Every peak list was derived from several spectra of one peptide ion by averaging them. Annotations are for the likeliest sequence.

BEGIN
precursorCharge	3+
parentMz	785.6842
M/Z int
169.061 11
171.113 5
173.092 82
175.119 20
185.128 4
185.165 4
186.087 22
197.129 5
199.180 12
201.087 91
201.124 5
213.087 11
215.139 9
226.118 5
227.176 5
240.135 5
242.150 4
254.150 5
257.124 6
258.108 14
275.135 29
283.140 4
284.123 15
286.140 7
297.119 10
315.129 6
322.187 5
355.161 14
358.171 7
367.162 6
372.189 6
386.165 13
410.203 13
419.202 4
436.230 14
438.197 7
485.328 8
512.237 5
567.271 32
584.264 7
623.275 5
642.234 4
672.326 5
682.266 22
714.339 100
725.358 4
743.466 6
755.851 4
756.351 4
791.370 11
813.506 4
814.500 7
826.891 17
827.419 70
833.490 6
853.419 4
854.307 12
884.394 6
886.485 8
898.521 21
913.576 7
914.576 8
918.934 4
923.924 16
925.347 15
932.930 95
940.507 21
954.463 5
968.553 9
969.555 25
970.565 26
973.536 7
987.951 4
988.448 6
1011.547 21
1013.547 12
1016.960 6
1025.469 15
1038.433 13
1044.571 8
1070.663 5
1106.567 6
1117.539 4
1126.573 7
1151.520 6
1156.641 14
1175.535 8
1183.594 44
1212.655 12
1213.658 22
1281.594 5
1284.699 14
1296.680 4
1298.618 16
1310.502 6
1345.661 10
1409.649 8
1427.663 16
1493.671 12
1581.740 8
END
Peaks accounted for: 175.12 = y1+, 322.19 = y2+, 436.23 = y3+, 567.27 = y4+, 714.34 = y5+, 827.42 = y6+, 940.51 = y7+, 1011.55 = y8+, 1126.57 = y9+, 1183.59 = y10+, 1298.62 = y11+, 1427.66 = y12+, 201.09 = b2+, 258.11 = b3+, 386.17 = b4+, 419.20 = y3-NH3+, 1281.59 = y11-NH3+, 1409.65 = y12-H2O+, 173.09 = a2+, 358.17 = a4+, 185.13 = AL internal, 186.09 = GQ internal, 199.18 = LI-CO internal, 213.09 = PD internal, 226.12 = QP internal, 227.18 = LI internal, 283.14 = GQP internal, 284.12 = PDA internal, 297.12 = EGQ-H2O internal, 315.13 = EGQ internal, 355.16 = PDAA internal
ID: AEGQPDAAM[+57.0215]EDGDALIFMNFR, probability 75%; else AEGQPD[+57.0215]AAMEDGDALIFMNFR, probability 15%; else [+57.0215]-AEGQPDAAMEDGDALIFMNFR, probability 10%
Too few site-determining ions to place the modification firmly.
Protein: 2,3-bisphosphoglycerate-independent phosphoglycerate mutase (gpmI, P37689) | Location: 243-263 | Species: Escherichia coli

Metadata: Species of origin: Escherichia coli. MS/MS fragmentation: HCD.